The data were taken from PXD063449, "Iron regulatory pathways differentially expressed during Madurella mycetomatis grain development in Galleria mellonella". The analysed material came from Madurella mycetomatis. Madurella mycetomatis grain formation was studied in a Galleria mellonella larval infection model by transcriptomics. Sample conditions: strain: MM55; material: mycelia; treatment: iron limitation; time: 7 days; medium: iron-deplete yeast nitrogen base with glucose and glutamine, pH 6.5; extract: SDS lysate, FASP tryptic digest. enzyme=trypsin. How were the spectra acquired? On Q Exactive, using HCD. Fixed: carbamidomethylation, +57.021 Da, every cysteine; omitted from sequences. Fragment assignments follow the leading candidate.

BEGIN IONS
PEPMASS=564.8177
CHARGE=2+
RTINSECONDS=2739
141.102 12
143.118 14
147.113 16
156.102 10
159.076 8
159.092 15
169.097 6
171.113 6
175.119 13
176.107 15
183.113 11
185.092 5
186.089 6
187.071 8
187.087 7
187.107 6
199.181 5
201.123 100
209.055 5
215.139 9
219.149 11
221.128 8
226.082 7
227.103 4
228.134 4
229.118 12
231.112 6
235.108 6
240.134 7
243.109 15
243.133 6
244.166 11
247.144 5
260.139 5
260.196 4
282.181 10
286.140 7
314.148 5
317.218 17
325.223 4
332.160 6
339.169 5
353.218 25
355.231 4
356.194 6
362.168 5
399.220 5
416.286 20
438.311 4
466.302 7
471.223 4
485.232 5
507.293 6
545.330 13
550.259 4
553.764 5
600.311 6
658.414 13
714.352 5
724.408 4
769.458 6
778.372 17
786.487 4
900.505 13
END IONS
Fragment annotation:
147.113  y1
260.196  y2
317.218  y3
416.286  y4
545.330  y5
658.414  y6
900.505  y8
229.118  b2
471.223  b4
201.123  a2
286.140  EVG internal
356.194  INQ internal
485.232  NQLE internal
Plausible peptides:
1. DINQLEVGIK [99%]
Modified residues: none; Molecular formula: C49H85N13O17; Calculated monoisotopic mass: 1127.6186 Da; Precursor mass error: +2.0 ppm; Matched intensity: 37%; Backbone bonds with an ion: 7 of 9; Source protein: Pyruvate carboxylase (MMYC01_202948, A0A175WCZ7); Protein positions: 694-703; Protein's organism: Madurella mycetomatis; Specificity: one end was not made by the enzyme; Residues the ladder does not order: D1-I2, N3-Q4